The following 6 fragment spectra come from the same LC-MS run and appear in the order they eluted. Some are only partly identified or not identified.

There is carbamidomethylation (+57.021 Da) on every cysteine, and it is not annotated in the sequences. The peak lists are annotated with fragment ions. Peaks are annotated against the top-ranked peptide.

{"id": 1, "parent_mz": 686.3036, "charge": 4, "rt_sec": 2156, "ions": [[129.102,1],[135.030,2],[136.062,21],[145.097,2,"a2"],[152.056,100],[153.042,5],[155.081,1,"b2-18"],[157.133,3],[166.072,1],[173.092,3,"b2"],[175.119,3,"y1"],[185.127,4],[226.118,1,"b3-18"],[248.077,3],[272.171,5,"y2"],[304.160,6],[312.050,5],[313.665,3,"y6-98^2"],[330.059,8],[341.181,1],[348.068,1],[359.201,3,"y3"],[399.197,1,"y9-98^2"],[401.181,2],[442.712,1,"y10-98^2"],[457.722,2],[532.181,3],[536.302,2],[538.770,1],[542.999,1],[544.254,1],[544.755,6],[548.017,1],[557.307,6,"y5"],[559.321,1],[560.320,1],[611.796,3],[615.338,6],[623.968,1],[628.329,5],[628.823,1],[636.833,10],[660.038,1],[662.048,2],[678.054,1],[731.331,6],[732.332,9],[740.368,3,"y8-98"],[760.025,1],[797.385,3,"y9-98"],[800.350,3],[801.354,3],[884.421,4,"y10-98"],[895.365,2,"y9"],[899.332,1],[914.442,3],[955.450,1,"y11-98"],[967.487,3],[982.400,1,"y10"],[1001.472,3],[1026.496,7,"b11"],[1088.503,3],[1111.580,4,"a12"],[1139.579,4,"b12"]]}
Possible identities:
1. ATASPRPSSGNIPSS[Phospho]PTASGGGS[Phospho]PTSPR with an M+1 precursor [leaning]
2. ATASPRPSSGNIPS[Phospho]SPTASGGGS[Phospho]PTSPR with an M+1 precursor [doubtful]
The peaks do not settle the modification site.
From protein: Bridging integrator 2 (BIN2, Q9UBW5)

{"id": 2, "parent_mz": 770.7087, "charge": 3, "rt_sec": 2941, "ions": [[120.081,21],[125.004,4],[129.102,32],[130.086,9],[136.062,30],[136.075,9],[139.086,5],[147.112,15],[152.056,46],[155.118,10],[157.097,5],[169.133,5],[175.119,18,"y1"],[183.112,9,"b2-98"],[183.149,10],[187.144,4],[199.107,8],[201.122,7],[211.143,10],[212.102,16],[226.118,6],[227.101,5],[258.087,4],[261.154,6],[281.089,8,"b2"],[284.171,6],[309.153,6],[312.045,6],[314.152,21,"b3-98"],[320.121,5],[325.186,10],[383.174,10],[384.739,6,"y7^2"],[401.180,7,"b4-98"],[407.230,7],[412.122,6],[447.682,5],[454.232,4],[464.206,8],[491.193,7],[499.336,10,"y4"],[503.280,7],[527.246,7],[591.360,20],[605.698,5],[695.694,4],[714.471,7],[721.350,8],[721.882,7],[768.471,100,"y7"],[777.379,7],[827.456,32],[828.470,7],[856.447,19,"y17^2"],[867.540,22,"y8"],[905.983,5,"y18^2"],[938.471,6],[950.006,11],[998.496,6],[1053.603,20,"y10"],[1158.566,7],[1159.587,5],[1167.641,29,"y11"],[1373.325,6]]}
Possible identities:
1. S[Phospho]LMSVSGAETVNGEVPATPVKR with an M+1 precursor [fairly confident]
PTMs: phosphorylation on S1; Elemental formula: C94H162N27O36PS; Theoretical neutral mass: 2308.1134 Da; From protein: RELT-like protein 1 (RELL1, Q8IUW5); Stretches of unproven order: S1-L2, M3-S4, S6-V11, G13-E14, P16-T18, P19-K21

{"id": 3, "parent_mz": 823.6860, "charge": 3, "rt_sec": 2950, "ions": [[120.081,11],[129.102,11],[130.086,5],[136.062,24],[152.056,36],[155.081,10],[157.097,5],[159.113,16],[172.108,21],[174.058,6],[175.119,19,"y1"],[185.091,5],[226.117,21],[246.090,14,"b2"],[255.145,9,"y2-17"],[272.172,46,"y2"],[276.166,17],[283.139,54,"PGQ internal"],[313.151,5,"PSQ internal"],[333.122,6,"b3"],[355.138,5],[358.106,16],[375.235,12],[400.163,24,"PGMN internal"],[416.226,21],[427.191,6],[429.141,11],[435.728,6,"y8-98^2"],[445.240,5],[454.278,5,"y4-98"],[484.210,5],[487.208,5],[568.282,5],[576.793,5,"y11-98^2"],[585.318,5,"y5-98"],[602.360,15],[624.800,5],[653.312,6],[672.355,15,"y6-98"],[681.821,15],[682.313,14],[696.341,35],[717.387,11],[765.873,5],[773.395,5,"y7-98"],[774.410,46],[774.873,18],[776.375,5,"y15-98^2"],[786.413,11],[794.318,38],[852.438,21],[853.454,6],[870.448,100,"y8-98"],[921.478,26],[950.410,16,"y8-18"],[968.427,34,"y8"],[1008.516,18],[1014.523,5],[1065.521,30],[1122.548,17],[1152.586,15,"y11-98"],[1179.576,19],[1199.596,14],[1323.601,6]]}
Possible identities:
1. MNSPSQSSPGMNPGQPTSMLS[Phospho]PR with an M+1 precursor [confident]
PTMs: phosphorylation on S21; Elemental formula: C96H159N30O38PS3; Theoretical neutral mass: 2467.0331 Da; From protein: Nuclear receptor coactivator 2 (NCOA2, Q15596); Stretches of unproven order: M1-N2, P4-Q15, P16-S21

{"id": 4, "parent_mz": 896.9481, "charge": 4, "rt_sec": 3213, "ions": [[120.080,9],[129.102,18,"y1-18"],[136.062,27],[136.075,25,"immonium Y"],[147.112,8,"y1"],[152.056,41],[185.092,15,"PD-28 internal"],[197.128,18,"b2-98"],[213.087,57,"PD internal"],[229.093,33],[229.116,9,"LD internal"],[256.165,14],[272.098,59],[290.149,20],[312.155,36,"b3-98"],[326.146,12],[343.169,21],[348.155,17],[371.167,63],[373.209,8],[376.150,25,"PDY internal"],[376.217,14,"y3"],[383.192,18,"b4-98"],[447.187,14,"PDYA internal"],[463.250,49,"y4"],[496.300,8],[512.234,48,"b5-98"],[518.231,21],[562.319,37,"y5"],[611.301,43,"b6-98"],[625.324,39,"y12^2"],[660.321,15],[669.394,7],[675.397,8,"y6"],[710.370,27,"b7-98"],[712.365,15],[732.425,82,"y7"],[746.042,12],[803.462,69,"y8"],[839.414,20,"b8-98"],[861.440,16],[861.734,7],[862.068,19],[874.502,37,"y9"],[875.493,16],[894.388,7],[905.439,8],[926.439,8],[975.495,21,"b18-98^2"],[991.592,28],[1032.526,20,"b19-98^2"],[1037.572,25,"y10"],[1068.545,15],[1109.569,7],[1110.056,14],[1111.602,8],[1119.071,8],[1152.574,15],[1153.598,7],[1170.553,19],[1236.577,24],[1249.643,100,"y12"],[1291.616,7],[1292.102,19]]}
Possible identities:
1. T[Phospho]LDAEVVEKPAKEETVVENATPDYAAGLVSTQK with an M+2 precursor [fairly confident]
PTMs: phosphorylation on T1; Elemental formula: C152H249N38O59P; Theoretical neutral mass: 3581.7390 Da; From protein: Negative elongation factor A (NELFA, Q9H3P2); Stretches of unproven order: T1-T21, P22-D23, T31-Q32

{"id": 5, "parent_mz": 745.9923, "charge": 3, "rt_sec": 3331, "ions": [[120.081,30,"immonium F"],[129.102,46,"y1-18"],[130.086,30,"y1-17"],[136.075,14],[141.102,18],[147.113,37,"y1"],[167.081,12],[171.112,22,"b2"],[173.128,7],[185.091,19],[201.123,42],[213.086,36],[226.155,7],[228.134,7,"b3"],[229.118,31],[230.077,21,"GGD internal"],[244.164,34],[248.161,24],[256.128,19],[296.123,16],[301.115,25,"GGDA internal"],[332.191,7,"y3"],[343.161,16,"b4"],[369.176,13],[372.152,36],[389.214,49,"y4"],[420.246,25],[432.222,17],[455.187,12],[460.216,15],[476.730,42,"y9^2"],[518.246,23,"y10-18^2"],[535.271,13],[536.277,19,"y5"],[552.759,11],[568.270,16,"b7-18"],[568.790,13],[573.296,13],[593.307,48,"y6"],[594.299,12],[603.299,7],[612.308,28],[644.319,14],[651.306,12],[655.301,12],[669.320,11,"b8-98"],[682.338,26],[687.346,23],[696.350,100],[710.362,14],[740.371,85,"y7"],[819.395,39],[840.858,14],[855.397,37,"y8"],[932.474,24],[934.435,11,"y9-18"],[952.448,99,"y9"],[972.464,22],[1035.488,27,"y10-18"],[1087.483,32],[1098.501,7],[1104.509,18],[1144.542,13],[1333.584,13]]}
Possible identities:
1. IGGDAATT[Phospho]VN[Deamidated]NSTPDFGFGGQK with an M+1 precursor [tentative]
2. IGGDAATT[Phospho]VNN[Deamidated]STPDFGFGGQK with an M+1 precursor [doubtful]
3. IGGDAATTVNNST[Phospho]PDFGFGGQK with an M+2 precursor [doubtful]
From protein: Far upstream element-binding protein 2 (KHSRP, Q92945)

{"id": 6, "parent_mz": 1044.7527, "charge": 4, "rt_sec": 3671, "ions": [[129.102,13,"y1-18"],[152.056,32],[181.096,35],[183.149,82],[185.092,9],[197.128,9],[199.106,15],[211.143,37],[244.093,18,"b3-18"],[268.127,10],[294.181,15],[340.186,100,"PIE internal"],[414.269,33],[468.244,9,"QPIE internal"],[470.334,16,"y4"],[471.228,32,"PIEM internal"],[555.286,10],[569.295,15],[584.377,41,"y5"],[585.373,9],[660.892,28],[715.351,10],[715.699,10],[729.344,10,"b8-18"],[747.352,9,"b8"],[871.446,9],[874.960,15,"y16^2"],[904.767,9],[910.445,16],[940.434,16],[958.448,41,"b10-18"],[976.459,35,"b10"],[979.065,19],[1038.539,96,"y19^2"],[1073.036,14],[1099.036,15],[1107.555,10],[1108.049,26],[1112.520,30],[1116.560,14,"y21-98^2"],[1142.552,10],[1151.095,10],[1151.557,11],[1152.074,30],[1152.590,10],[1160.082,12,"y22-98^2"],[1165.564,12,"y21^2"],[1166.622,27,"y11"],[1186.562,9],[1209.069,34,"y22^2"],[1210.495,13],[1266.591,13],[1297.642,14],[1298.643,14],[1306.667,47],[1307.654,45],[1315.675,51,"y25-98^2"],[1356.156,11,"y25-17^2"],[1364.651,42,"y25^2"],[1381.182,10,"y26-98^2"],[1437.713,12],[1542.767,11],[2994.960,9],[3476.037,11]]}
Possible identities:
1. SSSPTSSLTQPIEMPTLSSS[Phospho]PTEERPTVGPGQQDNPLLK with an M+2 precursor [fairly confident]
PTMs: phosphorylation on S20; Elemental formula: C173H286N47O68PS; Theoretical neutral mass: 4172.9825 Da; From protein: Lysine-specific demethylase 3B (KDM3B, Q7LBC6); Stretches of unproven order: S1-L8, T9-Q10, P11-M14, P15-L17, S19-S20, P21-E23, E24-V28, G29-D34, P36-K39

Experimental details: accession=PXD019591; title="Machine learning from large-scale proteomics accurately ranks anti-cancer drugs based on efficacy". The sample analysed here came from Homo sapiens. Recorded for this sample: material: cancer cell line. The digestion used trypsin. Instrument used: Q Exactive Plus. Fragmentation used: HCD.